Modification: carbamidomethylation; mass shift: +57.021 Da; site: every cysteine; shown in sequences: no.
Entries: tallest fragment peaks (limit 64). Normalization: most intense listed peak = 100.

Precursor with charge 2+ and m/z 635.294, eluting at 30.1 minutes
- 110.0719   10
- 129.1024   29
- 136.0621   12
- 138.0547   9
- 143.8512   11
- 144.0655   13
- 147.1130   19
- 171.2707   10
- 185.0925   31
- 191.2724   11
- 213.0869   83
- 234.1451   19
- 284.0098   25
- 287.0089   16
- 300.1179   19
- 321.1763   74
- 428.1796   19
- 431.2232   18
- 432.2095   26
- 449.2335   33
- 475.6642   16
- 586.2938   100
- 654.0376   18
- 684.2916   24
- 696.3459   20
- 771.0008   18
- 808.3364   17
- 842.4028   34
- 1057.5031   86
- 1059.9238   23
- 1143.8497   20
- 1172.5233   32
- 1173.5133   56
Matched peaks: 147.1130 y1+, 234.1451 y2+, 321.1763 y3+, 449.2335 y4+, 586.2938 y5+, 842.4028 y7+, 1057.5031 y9+, 1172.5233 y10+, 213.0869 b2+, 300.1179 b3+, 428.1796 b4+, 684.2916 b6+, 129.1024 y1-H2O+, 431.2232 y4-H2O+, 432.2095 y4-NH3+, 696.3459 y6-H2O+, 185.0925 a2+, 110.0719 Imm-H
Top hit: PDSQQQHQSSK (secure, 99%)
Mods: none
Formula: C50H80N18O21
Theoretical neutral mass: 1268.5745 Da
Backbone bonds with an ion: 9 of 10
Observed mass: 1268.573 Da
Stretches of unproven order: none

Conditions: Sample from Homo sapiens. Sample details: strain: HEK293T; material: cells; method: Q Exactive, data-dependent MS/MS. Fragmented by HCD.